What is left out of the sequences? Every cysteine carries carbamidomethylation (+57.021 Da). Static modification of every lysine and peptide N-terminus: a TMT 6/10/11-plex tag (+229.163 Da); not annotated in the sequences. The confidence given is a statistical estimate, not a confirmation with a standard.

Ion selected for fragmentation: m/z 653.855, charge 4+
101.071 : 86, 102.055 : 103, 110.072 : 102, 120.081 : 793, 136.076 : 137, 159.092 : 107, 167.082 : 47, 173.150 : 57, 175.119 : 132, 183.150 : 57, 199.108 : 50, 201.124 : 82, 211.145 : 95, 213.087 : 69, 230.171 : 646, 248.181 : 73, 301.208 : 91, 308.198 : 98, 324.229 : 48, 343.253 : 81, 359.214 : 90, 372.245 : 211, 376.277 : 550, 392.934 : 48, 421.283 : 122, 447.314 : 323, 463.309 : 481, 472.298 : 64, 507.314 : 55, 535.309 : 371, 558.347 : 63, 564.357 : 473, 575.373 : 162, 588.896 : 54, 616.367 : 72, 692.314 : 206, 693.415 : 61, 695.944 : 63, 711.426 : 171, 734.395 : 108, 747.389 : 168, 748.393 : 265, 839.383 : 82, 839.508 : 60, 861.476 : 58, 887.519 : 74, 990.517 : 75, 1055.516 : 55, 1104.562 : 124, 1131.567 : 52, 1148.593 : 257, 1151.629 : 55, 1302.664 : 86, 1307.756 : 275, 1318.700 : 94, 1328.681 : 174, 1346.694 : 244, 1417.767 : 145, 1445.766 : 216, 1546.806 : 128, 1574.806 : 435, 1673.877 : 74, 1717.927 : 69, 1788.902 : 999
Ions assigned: imm E (102.055); imm F (120.081); internal-PT (199.108); internal-TV (201.124); cleaved tag (230.171); b1 (359.214); y1 (376.277); y2 (463.309); b2 (472.298); y3 (564.357); y4-H2O (693.415); y4 (711.426); b4 (734.395); b8-NH3 (1131.567); b8 (1148.593); a10 (1318.700); b10-H2O (1328.681); b10 (1346.694); a11 (1417.767); b11 (1445.766); a12 (1546.806); b12 (1574.806); b13 (1673.877); b14 (1788.902)
Potential peptides:
1) EIFDSRGNPTVEVDLFTSK, 0.99
Mods: only the fixed ones | Elemental formula: C111[13C]8H188N26[15N]2O37 | Explained intensity: 59% | Bonds covered: 13 of 18 | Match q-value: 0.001 | Protein match: Alpha-enolase (ENO1, P06733) | Protein positions: 10-28 | Taxon: Homo sapiens

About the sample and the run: The sample analysed here came from Homo sapiens. Digestion protease: trypsin. Measurements were performed with Q Exactive HF-X as the instrument. Peaks come from MaxQuant's processed lists, in which most multiply charged fragments are given as 1+.